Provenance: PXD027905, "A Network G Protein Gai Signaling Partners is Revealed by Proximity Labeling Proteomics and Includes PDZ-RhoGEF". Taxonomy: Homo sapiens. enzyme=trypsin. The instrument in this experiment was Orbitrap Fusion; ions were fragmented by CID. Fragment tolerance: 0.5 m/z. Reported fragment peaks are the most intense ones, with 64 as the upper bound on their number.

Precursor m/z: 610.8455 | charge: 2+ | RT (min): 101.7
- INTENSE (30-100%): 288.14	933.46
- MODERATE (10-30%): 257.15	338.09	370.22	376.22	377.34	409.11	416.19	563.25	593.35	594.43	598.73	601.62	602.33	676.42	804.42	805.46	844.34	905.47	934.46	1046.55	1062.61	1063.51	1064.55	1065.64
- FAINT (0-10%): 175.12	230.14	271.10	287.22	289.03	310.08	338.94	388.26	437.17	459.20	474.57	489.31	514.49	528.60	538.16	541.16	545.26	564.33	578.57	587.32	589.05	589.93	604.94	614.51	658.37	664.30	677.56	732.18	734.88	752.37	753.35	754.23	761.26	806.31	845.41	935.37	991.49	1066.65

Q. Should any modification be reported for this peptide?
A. Yes, record a TMT 6/10/11-plex tag on the N-terminus.

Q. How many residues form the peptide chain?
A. The peptide has 8 residues.

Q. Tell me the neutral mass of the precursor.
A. 1219.676 Da, i.e. (m/z − 1.00728) × 2.

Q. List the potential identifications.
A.
#1 (+229.16)-GEFIQEIR (99%)

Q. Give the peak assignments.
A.
175.12: y1
288.14: y2
805.46: y6
934.46: y7
287.22: b1
416.19: b2
563.25: b3
676.42: b4
804.42: b5
933.46: b6
1046.55: b7
271.10: y2-NH3
388.26: a2
905.47: a6
601.62: parent-H2O^2+
564.33: b3 isotope
677.56: b4 isotope
806.31: y6 isotope
935.37: y7 isotope

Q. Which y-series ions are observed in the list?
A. y1, y2, y6 and y7.